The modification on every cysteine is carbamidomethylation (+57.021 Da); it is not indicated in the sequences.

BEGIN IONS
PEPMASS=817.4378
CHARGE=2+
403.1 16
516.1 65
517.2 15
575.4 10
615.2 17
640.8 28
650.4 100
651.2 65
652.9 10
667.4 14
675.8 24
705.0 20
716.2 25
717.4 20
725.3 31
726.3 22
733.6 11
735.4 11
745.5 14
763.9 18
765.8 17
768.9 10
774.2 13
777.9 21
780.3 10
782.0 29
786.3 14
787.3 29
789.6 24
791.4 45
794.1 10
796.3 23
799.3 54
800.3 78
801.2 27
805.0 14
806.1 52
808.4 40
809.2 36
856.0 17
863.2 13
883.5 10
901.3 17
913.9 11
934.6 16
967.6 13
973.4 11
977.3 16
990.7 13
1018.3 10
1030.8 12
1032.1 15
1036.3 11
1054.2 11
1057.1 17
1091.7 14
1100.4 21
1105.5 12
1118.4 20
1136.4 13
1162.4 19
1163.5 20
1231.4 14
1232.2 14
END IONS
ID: LAVSTGQNFTVLGNGR
Confidence: 99%
Other candidates: none
Modified residues: none
Molecular formula: C70H116N22O23
Matched intensity: 26%
Backbone bonds with an ion: 10 of 15
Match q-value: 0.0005
Organism: Ceratopteris richardii
Stretches of unproven order: L1-A2, S4-T5, G13-R16
Peak assignments: 403.1 = y4 | 516.1 = y5 | 517.2 = y5 M+1 | 615.2 = y6 | 675.8 = y13(2+) | 716.2 = y7 | 725.3 = y14(2+) | 808.4 = p-H2O(2+) | 863.2 = y8 | 901.3 = b9-NH3 | 977.3 = y9 | 1100.4 = b11-H2O | 1105.5 = y10 | 1118.4 = b11 | 1162.4 = y11 | 1231.4 = b12 | 1232.2 = b12 M+1

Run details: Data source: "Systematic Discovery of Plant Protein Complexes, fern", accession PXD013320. The biological material was derived from Ceratopteris richardii. Enzyme used for proteolysis: trypsin. Instrument = Orbitrap Fusion. Fragment m/z values are accurate only to about 0.5.